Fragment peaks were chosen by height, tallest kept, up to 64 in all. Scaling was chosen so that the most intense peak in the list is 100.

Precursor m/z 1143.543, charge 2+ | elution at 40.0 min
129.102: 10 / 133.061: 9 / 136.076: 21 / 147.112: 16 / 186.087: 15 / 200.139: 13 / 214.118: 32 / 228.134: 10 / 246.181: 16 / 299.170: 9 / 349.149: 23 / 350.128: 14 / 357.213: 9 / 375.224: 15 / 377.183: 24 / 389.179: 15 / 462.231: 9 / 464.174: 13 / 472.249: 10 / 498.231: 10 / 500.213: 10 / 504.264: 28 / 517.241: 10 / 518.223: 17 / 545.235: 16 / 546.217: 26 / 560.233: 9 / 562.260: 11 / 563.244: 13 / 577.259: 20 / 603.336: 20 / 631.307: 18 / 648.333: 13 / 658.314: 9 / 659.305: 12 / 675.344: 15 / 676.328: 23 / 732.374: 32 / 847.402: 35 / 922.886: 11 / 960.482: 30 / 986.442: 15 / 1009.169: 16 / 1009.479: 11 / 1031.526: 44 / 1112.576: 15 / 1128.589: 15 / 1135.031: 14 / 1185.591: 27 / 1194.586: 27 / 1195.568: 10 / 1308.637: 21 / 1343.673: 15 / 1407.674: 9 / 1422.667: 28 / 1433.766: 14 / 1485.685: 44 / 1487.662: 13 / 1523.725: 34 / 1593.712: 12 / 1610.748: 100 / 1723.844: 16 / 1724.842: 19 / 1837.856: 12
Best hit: VNYAN[Deamidated]ISTNNYALDEVEEVK
Certainty: medium, 70%
Not ruled out: another sequence or form - very low, 30%
Neutral mass: 2285.071 Da
Annotation:
mz,ion
129.10,y1-H2O
136.08,imm. Y
147.11,y1
214.12,b2
246.18,y2
349.15,internal-NYA
357.21,y3-H2O
375.22,y3
377.18,b3
462.23,internal-NYAL
464.17,internal-NYAN[Deamidated]
504.26,y4
545.24,b5-H2O
546.22,b5-NH3
563.24,b5
603.34,y5
648.33,a6
658.31,b6-H2O
659.31,b6-NH3
676.33,b6
732.37,y6
847.40,y7
960.48,y8
1031.53,y9
1135.03,precursor-NH3 2+
1194.59,y10
1308.64,y11
1422.67,y12
1523.73,y13
1593.71,y14-NH3
1610.75,y14
1723.84,y15
1724.84,y15 13C

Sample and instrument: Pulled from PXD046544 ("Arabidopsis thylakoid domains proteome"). Source organism: Arabidopsis thaliana. Sample details: strain: Col-0; genotype: wild type; material: thylakoid stroma lamellae fraction. Proteins were proteolysed with trypsin. Measured on Q Exactive (HCD).